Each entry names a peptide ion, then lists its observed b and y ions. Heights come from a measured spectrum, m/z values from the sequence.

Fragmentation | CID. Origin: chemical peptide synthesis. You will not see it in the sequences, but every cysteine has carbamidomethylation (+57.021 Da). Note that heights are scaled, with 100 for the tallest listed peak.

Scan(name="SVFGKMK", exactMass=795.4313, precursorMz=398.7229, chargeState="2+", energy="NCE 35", mz=[610.34, 187.11, 305.67, 463.27, 334.18, 355.21, 650.33, 278.15, 147.11, 519.29], I=[100, 21, 19, 16, 3, 3, 3, 2, 1, 1], label=["y5", "b2", "y5++", "y4", "b3", "y6++", "b6", "y2", "y1", "b5"])

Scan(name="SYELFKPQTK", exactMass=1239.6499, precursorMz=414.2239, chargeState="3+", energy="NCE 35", mz=[495.78, 431.26, 251.10, 374.72, 577.32, 473.27, 380.15, 301.19, 493.23, 601.37], I=[100, 20, 11, 9, 9, 5, 3, 2, 1, 1], label=["y8++", "y7++", "b2", "y6++", "y9++", "y4", "b3", "y5++", "b4", "y5"])

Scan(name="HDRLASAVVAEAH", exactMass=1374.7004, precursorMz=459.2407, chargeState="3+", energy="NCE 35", mz=[575.30, 425.73, 510.78, 610.82, 526.26, 376.20, 475.26, 427.19, 619.83, 227.11, 156.08, 850.45, 751.38, 340.68, 625.33, 409.19, 562.31, 263.63, 297.16, 356.16, 593.32, 313.17, 949.52, 392.20, 253.09, 261.64, 348.69, 522.28, 680.35, 696.37, 205.10, 484.26, 783.40], I=[100, 81, 55, 55, 48, 45, 43, 40, 38, 26, 25, 18, 17, 14, 13, 12, 12, 9, 9, 9, 8, 6, 6, 5, 3, 3, 3, 3, 3, 3, 1, 1, 1], label=["b11++", "b8++", "b10++", "b12++", "y5", "b7++", "b9++", "y4", "y12++", "y2", "y1", "b8", "b7", "b6++", "y6", "b3", "y11++", "y5++", "b5++", "y3", "b5", "y6++", "b9", "y8++", "b2", "b4++", "y7++", "b4", "b6", "y7", "b3++", "y10++", "y8"])

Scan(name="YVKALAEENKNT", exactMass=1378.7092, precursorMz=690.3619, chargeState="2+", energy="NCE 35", mz=[630.83, 559.30, 805.37, 989.49, 575.36, 1146.62, 918.45, 646.39, 573.81, 462.27, 734.33, 775.43, 904.48, 1117.58, 605.29, 1018.52, 476.25, 608.83, 263.14, 391.23, 362.20, 234.11, 459.73, 509.76], I=[100, 51, 40, 37, 35, 32, 28, 25, 23, 20, 19, 19, 16, 14, 13, 13, 11, 9, 6, 5, 4, 3, 3, 2], label=["b11++", "y10++", "y7", "y9", "b5", "b10", "y8", "b6", "b10++", "b4", "y6", "b7", "b8", "y10", "y5", "b9", "y4", "y11++", "b2", "b3", "y3", "y2", "y8++", "b9++"])

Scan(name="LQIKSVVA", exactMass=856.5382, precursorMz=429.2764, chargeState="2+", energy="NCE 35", mz=[616.40, 384.75, 242.15, 768.50, 669.43, 355.23, 503.32, 189.12, 372.73, 744.46, 335.22, 483.33], I=[100, 74, 56, 44, 26, 21, 16, 10, 10, 7, 5, 3], label=["y6", "b7++", "b2", "b7", "b6", "b3", "y5", "y2", "y7++", "y7", "b6++", "b4"])

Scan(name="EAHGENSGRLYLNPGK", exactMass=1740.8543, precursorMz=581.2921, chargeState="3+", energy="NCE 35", mz=[702.87, 798.38, 609.83, 721.34, 771.39, 674.35, 301.19, 524.21, 528.31, 509.30, 664.32, 691.38], I=[100, 35, 24, 24, 24, 18, 12, 12, 12, 6, 6, 6], label=["y13++", "b15++", "y11++", "b13++", "y14++", "y12++", "y3", "b5", "y5", "y9++", "b12++", "y6"])

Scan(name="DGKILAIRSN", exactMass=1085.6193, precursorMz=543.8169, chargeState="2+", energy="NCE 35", mz=[673.40, 486.30, 786.48, 414.23, 560.32, 527.32, 489.28, 477.79, 301.15, 457.79, 376.19, 598.36, 434.27, 711.44, 867.54, 299.68, 356.22, 337.20, 393.75], I=[100, 61, 54, 46, 46, 30, 24, 17, 14, 14, 12, 12, 10, 10, 4, 2, 2, 1, 1], label=["y6", "y9++", "y7", "b4", "y5", "b5", "y4", "b9++", "b3", "y8++", "y3", "b6", "b8++", "b7", "b8", "b6++", "b7++", "y6++", "y7++"])

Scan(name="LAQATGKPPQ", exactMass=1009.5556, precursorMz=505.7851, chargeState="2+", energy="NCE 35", mz=[526.30, 627.35, 413.72, 341.18, 485.27, 698.38, 384.22, 313.19, 670.39, 432.75, 469.28, 864.49, 244.13, 449.24, 542.29, 185.13, 314.18, 767.44, 147.08, 826.44], I=[100, 65, 64, 53, 53, 53, 32, 27, 26, 22, 16, 9, 8, 8, 8, 7, 7, 4, 3, 3], label=["y5", "y6", "y8++", "y3", "b5", "y7", "b4", "b3", "b7", "b9++", "y4", "b9", "y2", "y9++", "b6", "b2", "y6++", "b8", "y1", "y8"])